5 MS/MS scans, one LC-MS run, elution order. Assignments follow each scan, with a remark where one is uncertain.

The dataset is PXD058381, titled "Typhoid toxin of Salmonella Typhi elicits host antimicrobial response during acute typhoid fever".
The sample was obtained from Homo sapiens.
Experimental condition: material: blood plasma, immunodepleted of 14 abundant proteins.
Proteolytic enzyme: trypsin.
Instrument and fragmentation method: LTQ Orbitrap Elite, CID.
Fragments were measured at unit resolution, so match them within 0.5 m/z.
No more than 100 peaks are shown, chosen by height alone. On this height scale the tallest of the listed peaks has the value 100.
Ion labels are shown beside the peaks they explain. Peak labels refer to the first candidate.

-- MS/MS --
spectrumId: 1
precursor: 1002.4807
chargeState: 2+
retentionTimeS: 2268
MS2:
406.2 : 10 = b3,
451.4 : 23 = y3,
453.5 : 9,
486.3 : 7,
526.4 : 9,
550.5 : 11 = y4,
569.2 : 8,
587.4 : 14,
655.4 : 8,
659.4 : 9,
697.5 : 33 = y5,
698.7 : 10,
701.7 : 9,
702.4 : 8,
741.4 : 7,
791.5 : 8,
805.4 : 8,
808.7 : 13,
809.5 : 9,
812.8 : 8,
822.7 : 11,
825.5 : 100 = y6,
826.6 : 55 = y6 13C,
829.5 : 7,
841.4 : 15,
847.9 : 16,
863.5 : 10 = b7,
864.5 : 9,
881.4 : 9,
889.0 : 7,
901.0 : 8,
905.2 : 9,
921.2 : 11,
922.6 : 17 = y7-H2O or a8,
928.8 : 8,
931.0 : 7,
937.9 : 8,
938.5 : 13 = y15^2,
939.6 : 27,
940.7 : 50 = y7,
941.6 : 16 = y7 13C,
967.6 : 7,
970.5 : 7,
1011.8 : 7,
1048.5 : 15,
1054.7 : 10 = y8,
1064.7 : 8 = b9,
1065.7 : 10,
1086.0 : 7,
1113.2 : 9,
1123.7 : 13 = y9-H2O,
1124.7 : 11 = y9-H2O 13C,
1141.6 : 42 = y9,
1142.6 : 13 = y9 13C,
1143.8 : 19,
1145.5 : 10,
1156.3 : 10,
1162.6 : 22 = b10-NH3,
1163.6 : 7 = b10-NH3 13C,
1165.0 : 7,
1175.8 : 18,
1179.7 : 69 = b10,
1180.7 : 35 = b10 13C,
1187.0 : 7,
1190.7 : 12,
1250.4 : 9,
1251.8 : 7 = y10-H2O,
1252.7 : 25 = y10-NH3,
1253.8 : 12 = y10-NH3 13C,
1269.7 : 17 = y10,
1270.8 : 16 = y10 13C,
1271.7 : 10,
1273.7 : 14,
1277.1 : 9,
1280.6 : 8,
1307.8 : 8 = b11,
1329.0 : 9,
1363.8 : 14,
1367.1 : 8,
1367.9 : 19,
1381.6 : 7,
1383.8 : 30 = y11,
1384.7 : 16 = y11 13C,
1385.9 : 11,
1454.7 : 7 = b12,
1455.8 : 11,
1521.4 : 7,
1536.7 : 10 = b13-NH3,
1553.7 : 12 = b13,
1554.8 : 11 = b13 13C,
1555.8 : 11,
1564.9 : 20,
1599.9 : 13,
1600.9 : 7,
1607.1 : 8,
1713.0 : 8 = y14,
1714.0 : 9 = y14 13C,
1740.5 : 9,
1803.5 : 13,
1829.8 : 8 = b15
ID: KYNSQNQSNN[Deamidated]QFVLYR (favoured) / KYNSQNQSN[Deamidated]NQFVLYR (outside chance)
Species: Homo sapiens
Precursor neutral mass: 2002.947 Da

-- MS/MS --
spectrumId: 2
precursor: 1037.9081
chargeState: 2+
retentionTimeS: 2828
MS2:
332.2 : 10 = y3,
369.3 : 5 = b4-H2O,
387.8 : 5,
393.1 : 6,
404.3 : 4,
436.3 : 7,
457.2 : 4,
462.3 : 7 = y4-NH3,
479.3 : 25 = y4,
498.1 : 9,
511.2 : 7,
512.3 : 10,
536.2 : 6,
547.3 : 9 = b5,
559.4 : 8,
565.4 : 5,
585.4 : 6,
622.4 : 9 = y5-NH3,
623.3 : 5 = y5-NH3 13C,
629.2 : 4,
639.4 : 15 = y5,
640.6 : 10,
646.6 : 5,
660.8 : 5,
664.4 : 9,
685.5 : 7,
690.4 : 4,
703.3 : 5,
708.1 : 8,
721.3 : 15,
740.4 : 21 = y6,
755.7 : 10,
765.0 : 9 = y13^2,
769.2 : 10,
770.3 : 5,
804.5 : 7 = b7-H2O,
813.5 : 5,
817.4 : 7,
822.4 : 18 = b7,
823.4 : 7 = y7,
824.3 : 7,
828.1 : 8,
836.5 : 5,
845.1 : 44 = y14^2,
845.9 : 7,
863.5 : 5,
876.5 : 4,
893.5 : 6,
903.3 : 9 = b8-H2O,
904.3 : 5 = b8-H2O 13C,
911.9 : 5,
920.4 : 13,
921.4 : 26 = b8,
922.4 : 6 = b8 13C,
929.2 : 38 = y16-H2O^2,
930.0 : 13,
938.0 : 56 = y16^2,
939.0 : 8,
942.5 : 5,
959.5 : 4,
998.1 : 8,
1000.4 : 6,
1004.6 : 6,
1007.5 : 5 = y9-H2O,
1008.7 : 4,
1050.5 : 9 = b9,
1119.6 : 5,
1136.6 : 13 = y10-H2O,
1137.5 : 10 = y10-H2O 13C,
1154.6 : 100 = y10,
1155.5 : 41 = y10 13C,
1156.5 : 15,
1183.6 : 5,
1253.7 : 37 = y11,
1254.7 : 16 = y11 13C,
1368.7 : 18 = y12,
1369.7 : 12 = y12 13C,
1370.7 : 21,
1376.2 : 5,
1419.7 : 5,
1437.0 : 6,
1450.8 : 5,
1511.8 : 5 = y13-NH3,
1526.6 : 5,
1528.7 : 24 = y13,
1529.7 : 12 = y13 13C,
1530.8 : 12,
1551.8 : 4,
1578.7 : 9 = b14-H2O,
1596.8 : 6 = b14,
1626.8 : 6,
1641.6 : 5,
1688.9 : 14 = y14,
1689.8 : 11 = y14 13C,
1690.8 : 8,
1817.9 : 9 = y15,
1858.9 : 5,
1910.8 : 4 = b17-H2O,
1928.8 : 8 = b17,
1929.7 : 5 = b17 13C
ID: SLGEC[Carbamidomethyl]C[Carbamidomethyl]DVEDST[Dehydrated]TC[Carbamidomethyl]FNAK (uncertain) / SLGEC[Carbamidomethyl]C[Carbamidomethyl]DVED[Dehydrated]STTC[Carbamidomethyl]FNAK (outside chance) / SLGEC[Carbamidomethyl]C[Carbamidomethyl]DVEDS[Dehydrated]TTC[Carbamidomethyl]FNAK (outside chance)
Species: Homo sapiens
Precursor neutral mass: 2073.802 Da

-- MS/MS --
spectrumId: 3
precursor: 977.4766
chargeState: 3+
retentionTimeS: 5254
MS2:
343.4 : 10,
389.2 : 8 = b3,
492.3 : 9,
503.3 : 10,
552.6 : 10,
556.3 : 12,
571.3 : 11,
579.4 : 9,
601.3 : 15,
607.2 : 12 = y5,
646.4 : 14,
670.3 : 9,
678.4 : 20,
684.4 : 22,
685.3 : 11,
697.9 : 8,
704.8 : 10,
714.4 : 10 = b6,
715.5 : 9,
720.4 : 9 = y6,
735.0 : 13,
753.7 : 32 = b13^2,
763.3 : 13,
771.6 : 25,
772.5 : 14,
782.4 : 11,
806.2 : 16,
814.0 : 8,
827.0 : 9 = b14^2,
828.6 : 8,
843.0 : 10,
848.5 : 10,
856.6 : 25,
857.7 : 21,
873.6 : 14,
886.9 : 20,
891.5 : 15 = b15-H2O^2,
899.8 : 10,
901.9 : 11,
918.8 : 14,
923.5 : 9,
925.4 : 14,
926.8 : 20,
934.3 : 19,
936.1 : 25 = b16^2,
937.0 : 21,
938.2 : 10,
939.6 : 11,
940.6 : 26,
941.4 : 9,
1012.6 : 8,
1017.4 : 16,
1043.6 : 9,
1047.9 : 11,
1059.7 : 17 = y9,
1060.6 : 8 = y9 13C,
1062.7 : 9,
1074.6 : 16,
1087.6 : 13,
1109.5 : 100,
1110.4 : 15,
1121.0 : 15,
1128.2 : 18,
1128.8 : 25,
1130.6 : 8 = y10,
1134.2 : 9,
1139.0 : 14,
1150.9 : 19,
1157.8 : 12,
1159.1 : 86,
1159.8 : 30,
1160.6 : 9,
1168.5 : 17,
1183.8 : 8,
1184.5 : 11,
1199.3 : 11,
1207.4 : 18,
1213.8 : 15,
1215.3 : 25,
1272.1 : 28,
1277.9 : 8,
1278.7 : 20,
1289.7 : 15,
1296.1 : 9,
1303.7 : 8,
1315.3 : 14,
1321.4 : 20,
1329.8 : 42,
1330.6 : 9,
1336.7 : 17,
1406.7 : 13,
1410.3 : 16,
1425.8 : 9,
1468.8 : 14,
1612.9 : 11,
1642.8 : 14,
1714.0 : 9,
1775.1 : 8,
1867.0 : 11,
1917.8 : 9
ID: IC[Carbamidomethyl]DLLVANNHFAHFFAPQNLTNMNK as its M+1 isotope (uncertain) / IC[Carbamidomethyl]DLLVANNHFAHFFAPQN[Deamidated]LTNMNK (outside chance) / IC[Carbamidomethyl]DLLVANNHFAHFFAPQ[Deamidated]NLTNMNK (outside chance)
Precursor neutral mass: 2929.408 Da (M+1 peak)

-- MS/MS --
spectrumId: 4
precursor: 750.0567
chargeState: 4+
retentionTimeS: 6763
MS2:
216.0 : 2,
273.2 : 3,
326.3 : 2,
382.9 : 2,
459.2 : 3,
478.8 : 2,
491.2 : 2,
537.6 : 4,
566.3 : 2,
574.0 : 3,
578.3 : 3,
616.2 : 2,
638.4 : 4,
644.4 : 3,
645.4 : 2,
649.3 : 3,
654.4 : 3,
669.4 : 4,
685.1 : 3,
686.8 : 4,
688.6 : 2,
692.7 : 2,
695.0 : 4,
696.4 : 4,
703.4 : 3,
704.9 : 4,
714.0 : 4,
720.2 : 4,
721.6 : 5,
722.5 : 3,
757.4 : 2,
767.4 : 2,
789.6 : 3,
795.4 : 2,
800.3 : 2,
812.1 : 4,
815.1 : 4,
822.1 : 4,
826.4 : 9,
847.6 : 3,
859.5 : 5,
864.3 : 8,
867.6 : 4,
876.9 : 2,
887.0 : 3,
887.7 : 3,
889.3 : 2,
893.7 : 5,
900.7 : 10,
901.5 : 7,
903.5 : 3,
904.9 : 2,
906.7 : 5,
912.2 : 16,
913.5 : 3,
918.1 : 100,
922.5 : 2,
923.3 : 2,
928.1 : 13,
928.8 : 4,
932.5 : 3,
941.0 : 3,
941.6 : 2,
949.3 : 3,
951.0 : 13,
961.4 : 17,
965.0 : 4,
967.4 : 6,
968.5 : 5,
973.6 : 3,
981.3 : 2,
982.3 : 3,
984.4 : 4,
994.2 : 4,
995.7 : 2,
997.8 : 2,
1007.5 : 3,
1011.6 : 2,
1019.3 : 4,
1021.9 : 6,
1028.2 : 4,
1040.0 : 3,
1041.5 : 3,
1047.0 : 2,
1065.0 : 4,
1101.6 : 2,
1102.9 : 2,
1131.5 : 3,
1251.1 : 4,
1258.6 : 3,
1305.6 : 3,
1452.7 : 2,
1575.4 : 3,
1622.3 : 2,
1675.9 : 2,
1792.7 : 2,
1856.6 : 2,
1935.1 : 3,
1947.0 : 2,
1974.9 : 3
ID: not identified
Precursor neutral mass: 2996.198 Da

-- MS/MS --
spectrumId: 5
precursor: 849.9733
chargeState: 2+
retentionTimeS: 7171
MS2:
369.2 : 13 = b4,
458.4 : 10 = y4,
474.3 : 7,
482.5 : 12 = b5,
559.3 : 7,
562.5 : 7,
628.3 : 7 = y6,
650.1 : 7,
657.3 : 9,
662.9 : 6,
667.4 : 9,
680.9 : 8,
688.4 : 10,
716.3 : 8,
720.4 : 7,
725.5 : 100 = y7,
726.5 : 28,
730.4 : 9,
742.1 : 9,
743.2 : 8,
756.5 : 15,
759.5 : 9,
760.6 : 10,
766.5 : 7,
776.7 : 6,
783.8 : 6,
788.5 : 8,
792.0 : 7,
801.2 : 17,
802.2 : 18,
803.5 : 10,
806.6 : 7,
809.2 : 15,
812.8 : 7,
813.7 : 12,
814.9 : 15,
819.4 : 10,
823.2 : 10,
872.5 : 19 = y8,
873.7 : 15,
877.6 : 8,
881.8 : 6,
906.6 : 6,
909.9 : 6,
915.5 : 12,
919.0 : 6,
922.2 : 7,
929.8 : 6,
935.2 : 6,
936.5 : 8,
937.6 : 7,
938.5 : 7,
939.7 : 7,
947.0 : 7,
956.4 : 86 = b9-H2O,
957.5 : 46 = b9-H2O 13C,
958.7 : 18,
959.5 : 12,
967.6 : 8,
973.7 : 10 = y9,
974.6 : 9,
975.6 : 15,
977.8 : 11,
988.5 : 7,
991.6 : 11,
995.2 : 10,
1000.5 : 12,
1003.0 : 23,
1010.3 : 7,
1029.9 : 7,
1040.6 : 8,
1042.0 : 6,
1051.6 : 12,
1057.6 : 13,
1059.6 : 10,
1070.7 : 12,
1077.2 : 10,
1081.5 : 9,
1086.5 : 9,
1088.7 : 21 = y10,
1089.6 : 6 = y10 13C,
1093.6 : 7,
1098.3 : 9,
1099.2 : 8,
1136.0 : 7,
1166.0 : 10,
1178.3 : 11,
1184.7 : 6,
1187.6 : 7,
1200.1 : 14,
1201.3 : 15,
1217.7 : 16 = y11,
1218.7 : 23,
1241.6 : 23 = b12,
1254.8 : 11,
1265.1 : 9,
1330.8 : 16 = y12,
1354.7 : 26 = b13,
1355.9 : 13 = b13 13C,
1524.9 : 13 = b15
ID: [Formyl]-VAGLLEDTFPGLLGLR (probable)
Mass error: -1.9 ppm
Species: Homo sapiens
Precursor neutral mass: 1697.932 Da
Stretches of unproven order: V1-L4, G11-L12, G14-L15